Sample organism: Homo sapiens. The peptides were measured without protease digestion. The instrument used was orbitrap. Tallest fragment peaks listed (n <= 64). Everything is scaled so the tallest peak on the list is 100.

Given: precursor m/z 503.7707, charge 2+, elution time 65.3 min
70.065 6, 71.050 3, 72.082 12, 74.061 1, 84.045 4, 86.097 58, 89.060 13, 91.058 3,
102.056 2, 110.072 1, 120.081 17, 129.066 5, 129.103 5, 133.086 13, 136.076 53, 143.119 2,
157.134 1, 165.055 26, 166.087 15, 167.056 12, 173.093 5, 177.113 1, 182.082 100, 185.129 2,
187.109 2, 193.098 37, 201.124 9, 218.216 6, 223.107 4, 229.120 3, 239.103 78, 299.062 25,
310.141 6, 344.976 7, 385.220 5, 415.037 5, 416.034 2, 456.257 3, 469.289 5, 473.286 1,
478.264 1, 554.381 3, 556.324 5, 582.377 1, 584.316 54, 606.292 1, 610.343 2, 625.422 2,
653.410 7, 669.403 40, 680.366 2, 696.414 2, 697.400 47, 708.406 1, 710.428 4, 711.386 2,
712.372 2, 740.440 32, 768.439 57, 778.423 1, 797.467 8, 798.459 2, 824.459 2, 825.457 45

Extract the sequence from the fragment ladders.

Converting the precursor at m/z 503.7707 (2+) to neutral mass gives 1005.527 Da.

The y series is read from the C-terminus and starts from water plus a proton (19.018):
y1 182.082: +163.064 = Y
y2 239.103: +57.021 = G
y3 310.141: +71.038 = A
y? 778.423: +468.282 = a gap that this step does not resolve
Last y -> MH+ (whole peptide): 228.11 = tentatively D + L/I, or E + V, or M + P, order unknown

Starting from a proton (1.007), the b series reads from the N-terminus:
b2 229.120: +228.113 = tentatively D + L/I, or E + V, or M + P, order unknown
b3 385.220: +156.100 = R
b4 456.257: +71.037 = A
b5 584.316: +128.059 = Q
b6 697.400: +113.084 = L/I
b7 768.439: +71.039 = A
b8 825.457: +57.018 = G
Spacing between the final b ion and MH+ minus water: 163.07 = Y

So far the sequence reads (228.113 Da)RAQLAGY, with masses in place of the unread parts. I and L are not distinguished.

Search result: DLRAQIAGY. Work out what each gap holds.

Gap 228.113 -> DL (228.111)
Peptide mass: 1005.524 Da (calculated).

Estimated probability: 99%
Peak assignments: 182.082 [y1] | 239.103 [y2] | 86.097 [immonium L/I] | 768.439 [b7] | 584.316 [b5] | 136.076 [immonium Y] | 697.400 [b6] | 825.457 [b8] | 669.403 [a6] | 740.440 [a7] | 201.124 [a2] | 797.467 [a8] | 310.141 [y3] | 469.289 [internal-LRAQ] | 129.066 [internal-AG] | 385.220 [b3] | 556.324 [a5] | 84.045 [immonium Q-NH3] | 456.257 [b4] | 229.120 [b2] | 185.129 [internal-IA] | 157.134 [internal-IA-CO] | 778.423 [y7]